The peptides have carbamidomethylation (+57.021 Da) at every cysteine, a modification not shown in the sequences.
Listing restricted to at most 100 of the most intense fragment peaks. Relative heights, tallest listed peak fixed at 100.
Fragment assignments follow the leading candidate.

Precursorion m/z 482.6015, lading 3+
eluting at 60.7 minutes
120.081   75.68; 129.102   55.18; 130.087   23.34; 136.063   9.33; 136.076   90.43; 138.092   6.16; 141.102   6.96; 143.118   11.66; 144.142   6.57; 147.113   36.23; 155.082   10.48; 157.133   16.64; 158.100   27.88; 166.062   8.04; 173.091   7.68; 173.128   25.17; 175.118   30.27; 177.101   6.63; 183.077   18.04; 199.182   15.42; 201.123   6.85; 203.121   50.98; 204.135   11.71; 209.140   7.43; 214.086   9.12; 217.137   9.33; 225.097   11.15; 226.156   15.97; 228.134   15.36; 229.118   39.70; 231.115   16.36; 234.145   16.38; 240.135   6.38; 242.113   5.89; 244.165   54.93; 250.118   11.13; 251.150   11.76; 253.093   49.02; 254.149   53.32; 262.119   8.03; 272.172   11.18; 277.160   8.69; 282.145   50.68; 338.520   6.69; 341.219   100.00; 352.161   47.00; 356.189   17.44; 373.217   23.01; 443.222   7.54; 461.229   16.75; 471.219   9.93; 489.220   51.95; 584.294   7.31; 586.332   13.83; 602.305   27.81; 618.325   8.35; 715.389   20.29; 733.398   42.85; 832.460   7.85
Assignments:
147.113 → y1 +K
244.165 → y2 +P
341.219 → y3 +P
618.325 → y5 +NY
253.093 → b2 +DH
352.161 → b3 +V
489.220 → b4 +H
602.305 → b5 +L
715.389 → b6 +L
129.102 → y1-H2O
130.087 → y1-NH3
226.156 → y2-H2O
584.294 → b5-H2O
225.097 → a2
461.229 → a4
136.076 → Y immonium
Interpretation: DHVHLLINYPPK
Conf.: firm, 99%
Modified residues: none | Error: -0.0 ppm | Explained intensity: 45% | Backbone bonds with an ion: 9 of 11 | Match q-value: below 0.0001 | Stretches of unproven order: D1-H2, N8-Y9

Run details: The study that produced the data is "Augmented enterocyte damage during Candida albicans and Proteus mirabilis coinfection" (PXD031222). The study covers Candida albicans and Proteus mirabilis HI4320. Experimental condition: strain: HI4320; medium: KBM cell culture medium; treatment: none (unconditioned medium); time: 5 h. Proteolysis: trypsin. Instrument used: Q Exactive HF.